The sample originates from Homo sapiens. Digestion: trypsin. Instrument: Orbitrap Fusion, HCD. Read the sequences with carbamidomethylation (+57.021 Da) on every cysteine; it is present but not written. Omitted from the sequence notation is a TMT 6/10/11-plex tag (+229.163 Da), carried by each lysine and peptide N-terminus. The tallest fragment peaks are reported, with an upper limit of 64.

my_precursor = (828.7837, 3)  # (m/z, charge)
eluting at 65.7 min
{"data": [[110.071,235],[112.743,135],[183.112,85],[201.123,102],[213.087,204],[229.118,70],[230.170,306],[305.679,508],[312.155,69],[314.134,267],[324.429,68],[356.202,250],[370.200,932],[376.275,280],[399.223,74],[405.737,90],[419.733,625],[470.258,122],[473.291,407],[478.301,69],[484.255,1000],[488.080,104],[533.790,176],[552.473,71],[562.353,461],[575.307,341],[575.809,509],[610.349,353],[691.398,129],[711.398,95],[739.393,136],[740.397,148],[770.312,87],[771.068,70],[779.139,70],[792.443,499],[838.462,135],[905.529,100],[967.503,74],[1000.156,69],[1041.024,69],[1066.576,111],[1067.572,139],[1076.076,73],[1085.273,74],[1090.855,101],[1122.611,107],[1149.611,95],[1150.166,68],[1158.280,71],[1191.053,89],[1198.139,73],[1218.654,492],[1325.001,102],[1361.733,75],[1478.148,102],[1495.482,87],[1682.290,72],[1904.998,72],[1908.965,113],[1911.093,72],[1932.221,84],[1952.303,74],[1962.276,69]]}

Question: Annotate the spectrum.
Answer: 376.275 is y1; 562.353 is y2; 691.398 is y3; 792.443 is y4; 905.529 is y5; 1218.654 is y8; 473.291 is b3; 610.349 is b4; 305.679 is b4^2+; 739.393 is b5; 370.200 is b5^2+; 838.462 is b6; 419.733 is b6^2+; 967.503 is b7; 484.255 is b7^2+; 1066.576 is b8; 533.790 is b8^2+; 1149.611 is b9-H2O; 575.307 is b9-H2O^2+; 711.398 is a5; 183.112 is internal VT-H2O; 201.123 is internal VT; 213.087 is internal PD; 229.118 is internal EV; 312.155 is internal VPD; 314.134 is internal PDT; 110.071 is Imm-H; 230.170 is whole tag; 1067.572 is b8 M+1

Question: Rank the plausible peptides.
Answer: SGVHEVEVTVPDTITEWK [almost certain]

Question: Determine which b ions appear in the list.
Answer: b3, b4, b5, b6, b7 and b8.

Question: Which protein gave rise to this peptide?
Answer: Alpha-2-macroglobulin (A2M, Q7SIH1, Bos taurus), residues 751 to 768.

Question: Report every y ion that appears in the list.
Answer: y1, y2, y3, y4, y5 and y8.

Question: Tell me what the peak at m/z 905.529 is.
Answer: Ion y5 is the peak at m/z 905.529: the last 5 residues (ITEWK), charge 1+.